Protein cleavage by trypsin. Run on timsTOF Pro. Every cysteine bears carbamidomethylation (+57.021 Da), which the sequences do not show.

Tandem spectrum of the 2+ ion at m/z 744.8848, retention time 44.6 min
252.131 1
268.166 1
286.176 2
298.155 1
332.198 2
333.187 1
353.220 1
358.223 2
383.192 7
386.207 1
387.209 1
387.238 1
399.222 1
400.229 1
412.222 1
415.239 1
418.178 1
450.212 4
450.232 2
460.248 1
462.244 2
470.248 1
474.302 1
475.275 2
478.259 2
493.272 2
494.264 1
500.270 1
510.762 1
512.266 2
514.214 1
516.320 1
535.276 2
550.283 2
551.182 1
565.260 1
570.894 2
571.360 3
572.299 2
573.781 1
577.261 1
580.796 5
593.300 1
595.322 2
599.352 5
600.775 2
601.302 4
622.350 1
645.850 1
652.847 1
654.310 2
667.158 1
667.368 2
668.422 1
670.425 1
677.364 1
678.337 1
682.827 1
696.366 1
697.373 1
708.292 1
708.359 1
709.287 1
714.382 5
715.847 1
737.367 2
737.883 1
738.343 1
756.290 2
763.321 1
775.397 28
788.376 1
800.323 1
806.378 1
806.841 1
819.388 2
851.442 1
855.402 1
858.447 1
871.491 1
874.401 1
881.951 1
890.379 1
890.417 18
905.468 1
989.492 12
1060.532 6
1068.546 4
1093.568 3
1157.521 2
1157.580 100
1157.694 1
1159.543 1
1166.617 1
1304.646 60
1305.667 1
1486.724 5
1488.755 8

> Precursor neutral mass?
Subtract 1.00728 from the m/z and multiply the result by 2: 1487.755 Da.

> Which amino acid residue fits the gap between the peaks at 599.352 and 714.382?
Observed 115.030, residue mass 115.027, matched to aspartate (D).

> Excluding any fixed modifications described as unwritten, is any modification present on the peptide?
None.

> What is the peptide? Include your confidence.
AIFPAVDPLDSTSR
Reliability: 99%

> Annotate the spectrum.
y_4 at 450.232 | y_5 at 565.260 | y_6 at 678.337 | y_7 at 775.397 | y_8 at 890.417 | y_9 at 989.492 | y_10 at 1060.532 | y_11 at 1157.580 | y_12 at 1304.646 | b_3 at 332.198 | b_6 at 599.352 | b_7 at 714.382 | b_7-H2O at 696.366 | a_6 at 571.360 | internal-PAV at 268.166 | internal-PAVD at 383.192